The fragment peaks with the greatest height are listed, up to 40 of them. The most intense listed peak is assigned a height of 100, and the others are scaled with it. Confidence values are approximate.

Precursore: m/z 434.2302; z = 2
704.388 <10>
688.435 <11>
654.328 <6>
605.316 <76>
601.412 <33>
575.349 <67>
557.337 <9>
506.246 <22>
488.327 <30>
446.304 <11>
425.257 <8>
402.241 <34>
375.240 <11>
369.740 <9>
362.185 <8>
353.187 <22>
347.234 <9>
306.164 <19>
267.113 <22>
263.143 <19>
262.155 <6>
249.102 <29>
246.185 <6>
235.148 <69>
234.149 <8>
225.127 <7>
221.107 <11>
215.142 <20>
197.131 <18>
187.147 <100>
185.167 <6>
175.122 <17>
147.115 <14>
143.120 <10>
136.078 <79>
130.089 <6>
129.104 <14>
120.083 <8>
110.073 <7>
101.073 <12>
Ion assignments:
  136.078 immonium Y
  175.122 y1
  235.148 a2
  263.143 b2
  306.164 y2
  506.246 y4
  605.316 y5
  704.388 y6
Likeliest peptide: YVVAEMR
Conf.: confident
Chemical formula: C38H62N10O11S | Error: +15.9 ppm | From protein: Phosphoglucosamine mutase (glmM, A0A1D2JTH2) | Residues: 312-318 | Measured neutral mass: 866.446 Da | Stretches of unproven order: A4-E5

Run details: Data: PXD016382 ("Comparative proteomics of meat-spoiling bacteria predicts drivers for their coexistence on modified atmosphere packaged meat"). Conditions of this sample: material: bacterial cells; medium: meat simulation medium; time: exponential growth phase. The protease here was trypsin. Setup: Q Exactive HF-X, HCD.